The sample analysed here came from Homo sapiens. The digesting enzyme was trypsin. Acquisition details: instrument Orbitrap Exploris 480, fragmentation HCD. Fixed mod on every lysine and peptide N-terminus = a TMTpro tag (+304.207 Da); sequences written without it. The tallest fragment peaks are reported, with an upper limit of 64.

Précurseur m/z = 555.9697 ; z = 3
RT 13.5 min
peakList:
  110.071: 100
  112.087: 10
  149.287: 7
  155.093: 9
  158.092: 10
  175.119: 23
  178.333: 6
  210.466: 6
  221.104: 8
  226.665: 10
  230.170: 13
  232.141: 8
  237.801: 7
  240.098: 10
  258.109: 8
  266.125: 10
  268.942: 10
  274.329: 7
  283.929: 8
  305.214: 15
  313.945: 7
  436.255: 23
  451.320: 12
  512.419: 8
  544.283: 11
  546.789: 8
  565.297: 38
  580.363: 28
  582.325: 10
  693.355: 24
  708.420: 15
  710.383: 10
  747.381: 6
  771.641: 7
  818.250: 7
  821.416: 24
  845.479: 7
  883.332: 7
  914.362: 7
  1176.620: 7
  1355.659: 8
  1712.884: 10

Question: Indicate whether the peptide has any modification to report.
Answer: No reportable modification.

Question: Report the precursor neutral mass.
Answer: 1664.887 Da, where the mass equals 3 times (m/z − 1.00728).

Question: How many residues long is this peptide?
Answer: 8 residues in total.

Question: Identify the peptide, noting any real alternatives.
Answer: MEQQHQEK, probability 0.99

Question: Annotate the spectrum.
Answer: Imm-H at 110.071 | internal EQ-H2O at 240.098 | internal EQ at 258.109 | internal QH at 266.125 | intact tag at 305.214 | b1 at 436.255 | y1 at 451.320 | b2 at 565.297 | y2 at 580.363 | b3 at 693.355 | y3 at 708.420 | b4 at 821.416 | y4 at 845.479